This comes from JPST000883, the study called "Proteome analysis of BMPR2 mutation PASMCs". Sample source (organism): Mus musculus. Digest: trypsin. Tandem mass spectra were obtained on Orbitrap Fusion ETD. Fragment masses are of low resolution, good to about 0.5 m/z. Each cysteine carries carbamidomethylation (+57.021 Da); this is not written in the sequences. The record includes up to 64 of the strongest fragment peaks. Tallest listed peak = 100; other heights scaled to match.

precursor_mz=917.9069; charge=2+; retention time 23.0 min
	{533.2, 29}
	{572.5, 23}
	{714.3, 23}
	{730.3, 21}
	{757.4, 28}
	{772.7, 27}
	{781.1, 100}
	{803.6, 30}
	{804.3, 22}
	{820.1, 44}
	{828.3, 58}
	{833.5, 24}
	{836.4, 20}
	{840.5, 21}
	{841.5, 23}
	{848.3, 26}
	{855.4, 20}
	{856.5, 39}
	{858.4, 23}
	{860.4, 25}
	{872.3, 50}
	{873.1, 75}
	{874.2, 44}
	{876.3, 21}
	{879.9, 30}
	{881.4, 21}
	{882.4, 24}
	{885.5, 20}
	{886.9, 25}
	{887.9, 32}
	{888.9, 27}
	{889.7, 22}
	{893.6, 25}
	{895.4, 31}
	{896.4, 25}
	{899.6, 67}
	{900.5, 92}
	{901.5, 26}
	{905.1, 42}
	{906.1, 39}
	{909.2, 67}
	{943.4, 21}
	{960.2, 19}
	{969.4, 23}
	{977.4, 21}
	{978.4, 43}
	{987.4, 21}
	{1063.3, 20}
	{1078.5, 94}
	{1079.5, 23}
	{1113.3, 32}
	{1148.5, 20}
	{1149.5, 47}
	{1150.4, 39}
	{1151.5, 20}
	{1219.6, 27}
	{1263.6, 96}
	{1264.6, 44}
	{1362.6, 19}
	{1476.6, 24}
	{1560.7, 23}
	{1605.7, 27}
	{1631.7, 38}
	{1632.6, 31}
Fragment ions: y5 = 533.2, y9 = 978.4, y11 = 1148.5, y12 = 1219.6, y15 = 1560.7, y15²⁺ = 781.1, a7 or y7-NH3 = 730.3, p-H2O²⁺ = 909.2
Best hit: NCPEDAAVCAVDKNGSK (confidence 90%)
Chemical formula: C72H119N23O29S2; Theoretical neutral mass: 1833.7985 Da; Precursor error: +0.4 ppm; Intensity explained: 15%; Cleavages seen: 5 of 16; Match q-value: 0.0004; From protein: Cation-independent mannose-6-phosphate receptor (Igf2r, Q07113); Location: 524-540; Species: Mus musculus; Stretches of unproven order: N1-C2, P3-D5, A7-V8, C9-D12, K13-K17